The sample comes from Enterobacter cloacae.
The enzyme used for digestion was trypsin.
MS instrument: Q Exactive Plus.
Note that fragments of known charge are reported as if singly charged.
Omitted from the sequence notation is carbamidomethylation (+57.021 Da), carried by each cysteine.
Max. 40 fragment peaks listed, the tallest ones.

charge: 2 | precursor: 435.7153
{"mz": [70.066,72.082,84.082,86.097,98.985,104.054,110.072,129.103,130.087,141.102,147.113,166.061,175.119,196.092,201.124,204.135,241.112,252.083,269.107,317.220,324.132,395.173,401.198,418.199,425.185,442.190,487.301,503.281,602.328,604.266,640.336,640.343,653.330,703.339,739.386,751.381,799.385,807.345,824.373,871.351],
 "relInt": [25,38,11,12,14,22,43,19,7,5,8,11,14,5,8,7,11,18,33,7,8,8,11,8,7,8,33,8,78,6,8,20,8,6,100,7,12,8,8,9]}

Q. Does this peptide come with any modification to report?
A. No.

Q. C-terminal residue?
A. R, arginine.

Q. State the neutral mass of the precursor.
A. It is 869.416 Da, since (m/z − 1.00728) × 2 gives that value.

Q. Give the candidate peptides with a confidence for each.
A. MHDAQIR (98%)

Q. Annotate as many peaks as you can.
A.
  739.39 y6
  602.33 y5
  110.07 immonium H
  487.30 y4
  269.11 b2
  104.05 immonium M
  175.12 y1
  86.10 immonium L/I
  241.11 a2
  324.13 int. HDA

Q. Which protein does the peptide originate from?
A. 4-hydroxy-tetrahydrodipicolinate reductase (dapB, A0AA42U5J8), residues 1 to 7 (not unique: other genes encoding it, 1).

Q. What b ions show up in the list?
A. b2.